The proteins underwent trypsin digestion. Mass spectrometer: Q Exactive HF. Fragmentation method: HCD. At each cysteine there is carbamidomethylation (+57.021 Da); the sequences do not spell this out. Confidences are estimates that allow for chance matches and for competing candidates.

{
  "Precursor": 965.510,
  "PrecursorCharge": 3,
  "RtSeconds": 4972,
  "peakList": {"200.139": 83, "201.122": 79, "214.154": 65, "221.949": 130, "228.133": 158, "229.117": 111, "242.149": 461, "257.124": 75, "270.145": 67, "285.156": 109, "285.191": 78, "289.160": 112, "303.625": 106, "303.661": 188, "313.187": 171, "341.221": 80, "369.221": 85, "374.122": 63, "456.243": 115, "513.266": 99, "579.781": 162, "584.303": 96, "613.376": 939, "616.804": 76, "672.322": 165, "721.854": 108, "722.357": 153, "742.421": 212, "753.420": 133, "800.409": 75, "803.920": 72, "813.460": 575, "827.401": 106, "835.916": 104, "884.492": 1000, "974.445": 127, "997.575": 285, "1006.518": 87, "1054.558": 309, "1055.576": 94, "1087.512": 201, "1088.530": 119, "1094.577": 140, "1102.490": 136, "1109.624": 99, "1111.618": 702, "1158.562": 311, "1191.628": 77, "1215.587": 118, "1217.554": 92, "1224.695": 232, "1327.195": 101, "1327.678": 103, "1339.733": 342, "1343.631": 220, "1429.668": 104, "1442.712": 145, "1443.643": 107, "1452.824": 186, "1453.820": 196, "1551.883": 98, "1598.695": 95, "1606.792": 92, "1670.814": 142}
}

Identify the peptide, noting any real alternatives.
AAVAGEDGRM[Oxidation]IAGQVLDINLAAEPKVNR - almost certain

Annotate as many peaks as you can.
289.160 → y2
613.376 → y5
742.421 → y6
813.460 → y7
884.492 → y8
997.575 → y9
1111.618 → y10
1224.695 → y11
1339.733 → y12
1452.824 → y13
1551.883 → y14
1327.195 → y25^2
242.149 → b3
313.187 → b4
827.401 → b9
974.445 → b10
1087.512 → b11
1158.562 → b12
579.781 → b12^2
1215.587 → b13
1343.631 → b14
672.322 → b14^2
1442.712 → b15
721.854 → b15^2
1670.814 → b17
835.916 → b17^2
1094.577 → y10-NH3
214.154 → a3
285.191 → a4
200.139 → int QV-CO
201.122 → int LD-CO
228.133 → int QV
229.117 → int LD
257.124 → int AGQ
285.156 → int GQV
456.243 → int QVLD
722.357 → b15^2 iso1
1453.820 → y13 iso1

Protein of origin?
Heterogeneous nuclear ribonucleoproteins C1/C2 (HNRNPC, P07910, Homo sapiens), residues 65 to 92.